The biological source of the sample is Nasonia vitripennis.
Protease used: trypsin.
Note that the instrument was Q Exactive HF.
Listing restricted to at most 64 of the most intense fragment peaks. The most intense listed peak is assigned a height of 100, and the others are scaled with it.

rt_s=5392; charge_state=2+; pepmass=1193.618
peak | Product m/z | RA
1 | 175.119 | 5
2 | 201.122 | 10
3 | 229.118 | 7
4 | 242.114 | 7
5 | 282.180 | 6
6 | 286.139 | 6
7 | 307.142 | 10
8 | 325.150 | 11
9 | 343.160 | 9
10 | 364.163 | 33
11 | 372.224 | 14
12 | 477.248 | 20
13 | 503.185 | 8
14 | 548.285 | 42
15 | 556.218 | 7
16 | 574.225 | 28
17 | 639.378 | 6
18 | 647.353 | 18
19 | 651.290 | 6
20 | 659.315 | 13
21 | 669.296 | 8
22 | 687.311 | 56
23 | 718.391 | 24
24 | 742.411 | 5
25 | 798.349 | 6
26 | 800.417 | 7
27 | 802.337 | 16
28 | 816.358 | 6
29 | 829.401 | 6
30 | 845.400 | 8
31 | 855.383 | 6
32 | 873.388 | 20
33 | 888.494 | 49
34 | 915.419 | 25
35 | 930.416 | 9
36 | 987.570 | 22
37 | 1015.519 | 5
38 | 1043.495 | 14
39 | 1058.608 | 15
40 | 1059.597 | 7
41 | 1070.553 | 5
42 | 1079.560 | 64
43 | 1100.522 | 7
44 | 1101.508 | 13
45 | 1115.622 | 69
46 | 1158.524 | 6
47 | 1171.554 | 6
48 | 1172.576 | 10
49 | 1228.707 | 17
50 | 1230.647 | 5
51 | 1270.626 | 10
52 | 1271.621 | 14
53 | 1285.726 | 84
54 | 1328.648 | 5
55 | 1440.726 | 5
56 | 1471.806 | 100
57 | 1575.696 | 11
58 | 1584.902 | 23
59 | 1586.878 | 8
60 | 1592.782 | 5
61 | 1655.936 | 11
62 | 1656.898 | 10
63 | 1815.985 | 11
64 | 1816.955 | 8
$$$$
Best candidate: VEPGSTC[Carbamidomethyl]AIWGLGAVGLAVALGC[Carbamidomethyl]K (firm)
Mods: carbamidomethylation on C7 and carbamidomethylation on C23
Matched intensity: 70%
Bond coverage: 17 of 23
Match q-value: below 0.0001
Protein: S-(hydroxymethyl)glutathione dehydrogenase (100118368, A0A7M7H841)
Protein positions: 192-215
Species: Nasonia vitripennis
Measured neutral mass: 2385.221 Da
Residues the ladder does not order: V1-E2, P3-T6, G16-L17, C23-K24
What each peak is:
mz,ion
201.122,a2
229.118,b2
242.114,int. PGS
307.142,y2
343.160,int. PGST
364.163,y3
477.248,y4
548.285,y5
574.225,int. PGSTC[Carbamidomethyl]A
647.353,y6
718.391,y7
802.337,b8
888.494,y9
915.419,b9
987.570,y10
1058.608,y11
1070.553,y22-H2O(2+)
1079.560,y22(2+)
1101.508,b10
1115.622,y12
1158.524,b11
1228.707,y13
1271.621,b12
1285.726,y14
1328.648,b13
1471.806,y15
1584.902,y16
1655.936,y17
1815.985,y18